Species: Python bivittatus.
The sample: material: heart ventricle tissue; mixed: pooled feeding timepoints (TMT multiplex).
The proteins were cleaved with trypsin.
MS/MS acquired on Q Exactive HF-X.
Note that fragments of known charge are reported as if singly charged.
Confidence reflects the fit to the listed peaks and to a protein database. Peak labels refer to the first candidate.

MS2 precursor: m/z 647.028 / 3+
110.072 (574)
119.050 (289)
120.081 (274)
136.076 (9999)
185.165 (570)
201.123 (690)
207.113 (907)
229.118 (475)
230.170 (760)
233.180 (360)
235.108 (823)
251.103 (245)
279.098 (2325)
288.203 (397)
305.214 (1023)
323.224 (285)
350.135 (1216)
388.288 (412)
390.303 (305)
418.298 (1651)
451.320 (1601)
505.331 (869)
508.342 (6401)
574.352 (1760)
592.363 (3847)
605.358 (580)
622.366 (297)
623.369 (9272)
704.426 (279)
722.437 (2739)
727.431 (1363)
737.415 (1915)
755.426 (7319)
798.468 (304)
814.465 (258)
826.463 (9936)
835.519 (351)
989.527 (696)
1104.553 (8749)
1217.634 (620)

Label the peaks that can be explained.
136.076: imm(Y)
201.123: internal DL-CO
207.113: internal YA-CO
229.118: internal DL
235.108: internal YA
251.103: internal SY
279.098: internal YD
305.214: tag ion
350.135: internal AYD
390.303: a(1)
418.298: b(1)
451.320: y(1)
505.331: b(2)
508.342: y(2)
574.352: b(3)-H2O
592.363: b(3)
605.358: y(3)-H2O
623.369: y(3)
704.426: y(4)-H2O
722.437: y(4)
727.431: a(4)
737.415: b(4)-H2O
755.426: b(4)
798.468: a(5)
826.463: b(5)
835.519: y(5)
989.527: b(6)
1104.553: b(7)
1217.634: b(8)

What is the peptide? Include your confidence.
[TMTpro]-LSSYAYDLVDGK[TMTpro]
Posterior probability: 0.99

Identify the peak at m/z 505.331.
What appears at m/z 505.331 is b(2), namely the first 2 residues (LS), charge 1+.

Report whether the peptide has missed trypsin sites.
It has none.

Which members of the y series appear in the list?
y1, y2, y3, y4 and y5.

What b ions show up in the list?
b1, b2, b3, b4, b5, b6, b7 and b8.